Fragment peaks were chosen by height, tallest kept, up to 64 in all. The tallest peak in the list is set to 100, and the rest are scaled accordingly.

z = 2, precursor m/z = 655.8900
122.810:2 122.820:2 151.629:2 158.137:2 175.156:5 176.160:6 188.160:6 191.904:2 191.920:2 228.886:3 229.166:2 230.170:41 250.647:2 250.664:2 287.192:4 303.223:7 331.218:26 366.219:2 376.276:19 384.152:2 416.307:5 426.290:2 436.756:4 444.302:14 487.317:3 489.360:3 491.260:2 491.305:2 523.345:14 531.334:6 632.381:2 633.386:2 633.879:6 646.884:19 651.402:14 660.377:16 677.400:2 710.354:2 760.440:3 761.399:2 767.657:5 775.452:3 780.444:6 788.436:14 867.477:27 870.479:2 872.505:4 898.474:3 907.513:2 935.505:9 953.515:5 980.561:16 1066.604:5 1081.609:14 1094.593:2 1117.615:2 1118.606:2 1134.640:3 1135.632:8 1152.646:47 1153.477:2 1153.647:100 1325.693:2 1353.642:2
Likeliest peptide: [TMT6plex]-TISEQFK[TMT6plex]
Certainty: 0.99
Runners-up: n/a
Modifications: a TMT 6/10/11-plex tag on the N-terminus and a TMT 6/10/11-plex tag on K7
Elemental formula: C54[13C]8H101N11[15N]2O17
Matched intensity: 48%
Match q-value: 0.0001
Protein: Large ribosomal subunit protein uL10 (rplJ, A0A0E3CQD1)
Measured neutral mass: 1309.765 Da
Stretches of unproven order: none
Ions assigned: y1 376.276 | y2 523.345 | y3 651.402 | y4 780.444 | y5 867.477 | y6 980.561 | b1 331.218 | b2 444.302 | b3 531.334 | b4 660.377 | b5 788.436 | b6 935.505 | b2-H2O 426.290 | a1 303.223 | a2 416.307 | a4 632.381 | a5 760.440 | a6 907.513 | precursor-H2O^2 646.884 | intact tag 230.170

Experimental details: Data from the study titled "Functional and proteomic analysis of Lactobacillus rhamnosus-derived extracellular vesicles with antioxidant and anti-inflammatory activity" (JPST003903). The sample was sourced from Lacticaseibacillus rhamnosus. Conditions of this sample: strain: BS-Pro-8 (KCTC 15876BP); material: bacterial vesicles (extracellular vesicles and cell-derived vesicles, pooled); method: TMT 6-plex, nano-LC C18, Orbitrap Exploris 480; tmt channels: extracellular vesicles and cell-derived vesicles. The sample was digested using trypsin. Fragmented using HCD.